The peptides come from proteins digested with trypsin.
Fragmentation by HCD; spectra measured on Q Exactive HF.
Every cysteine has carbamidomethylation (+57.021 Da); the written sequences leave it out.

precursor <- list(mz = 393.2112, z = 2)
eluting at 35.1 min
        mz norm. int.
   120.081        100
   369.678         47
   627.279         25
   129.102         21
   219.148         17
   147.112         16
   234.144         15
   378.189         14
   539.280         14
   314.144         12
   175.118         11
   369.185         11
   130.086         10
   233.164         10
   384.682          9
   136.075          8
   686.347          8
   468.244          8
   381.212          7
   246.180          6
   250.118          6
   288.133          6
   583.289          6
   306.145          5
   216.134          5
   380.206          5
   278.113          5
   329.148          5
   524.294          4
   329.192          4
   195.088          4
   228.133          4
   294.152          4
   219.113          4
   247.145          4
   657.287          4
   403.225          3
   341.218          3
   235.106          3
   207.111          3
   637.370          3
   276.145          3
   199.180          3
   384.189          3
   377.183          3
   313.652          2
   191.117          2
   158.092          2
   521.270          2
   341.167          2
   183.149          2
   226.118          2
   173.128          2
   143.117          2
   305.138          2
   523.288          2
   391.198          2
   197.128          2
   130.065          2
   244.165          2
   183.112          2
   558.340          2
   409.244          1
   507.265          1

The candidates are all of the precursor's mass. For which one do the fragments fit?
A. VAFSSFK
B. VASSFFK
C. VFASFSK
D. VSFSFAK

C fits best. Matched b and y fragment ions: 4 for A, 2 for B, 7 for C and 2 for D.

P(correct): 99%
Identified fragments: 147.112 -> y1, 234.144 -> y2, 381.212 -> y3, 468.244 -> y4, 539.280 -> y5, 686.347 -> y6, 247.145 -> b2, 129.102 -> y1-H2O, 130.086 -> y1-NH3, 216.134 -> y2-H2O, 521.270 -> y5-H2O, 219.148 -> a2, 191.117 -> internal-FA-CO, 207.111 -> internal-SF-CO, 219.113 -> internal-FA, 235.106 -> internal-SF, 288.133 -> internal-FAS-H2O, 306.145 -> internal-FAS, 120.081 -> imm. F